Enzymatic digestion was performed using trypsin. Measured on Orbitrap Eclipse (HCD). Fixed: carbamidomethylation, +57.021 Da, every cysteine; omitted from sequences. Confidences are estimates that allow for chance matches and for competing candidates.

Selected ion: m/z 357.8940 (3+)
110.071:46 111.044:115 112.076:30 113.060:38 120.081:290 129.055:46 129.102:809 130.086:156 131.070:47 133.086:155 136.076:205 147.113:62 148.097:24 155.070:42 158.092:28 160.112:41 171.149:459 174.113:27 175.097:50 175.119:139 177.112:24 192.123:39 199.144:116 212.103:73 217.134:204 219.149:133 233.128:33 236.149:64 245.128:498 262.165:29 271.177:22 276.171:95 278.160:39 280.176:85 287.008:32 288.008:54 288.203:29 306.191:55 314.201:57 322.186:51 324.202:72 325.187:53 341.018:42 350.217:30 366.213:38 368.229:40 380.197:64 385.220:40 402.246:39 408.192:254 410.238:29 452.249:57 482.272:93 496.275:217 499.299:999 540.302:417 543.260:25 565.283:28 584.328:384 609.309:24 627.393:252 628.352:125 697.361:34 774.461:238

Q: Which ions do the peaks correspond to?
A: 120.081 -> imm. F | 158.092 -> y1-NH3 | 171.149 -> a2 | 175.119 -> y1 | 199.144 -> b2 | 271.177 -> y2-NH3 | 288.203 -> y2 | 314.201 -> y5(2+) | 325.187 -> internal PNL | 385.220 -> y3-NH3 | 402.246 -> y3 | 482.272 -> y4-NH3 | 499.299 -> y4 | 627.393 -> y5 | 774.461 -> y6

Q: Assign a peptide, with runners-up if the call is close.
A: VVVFKPNLR (almost certain)

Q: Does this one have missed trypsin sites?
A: No missed sites.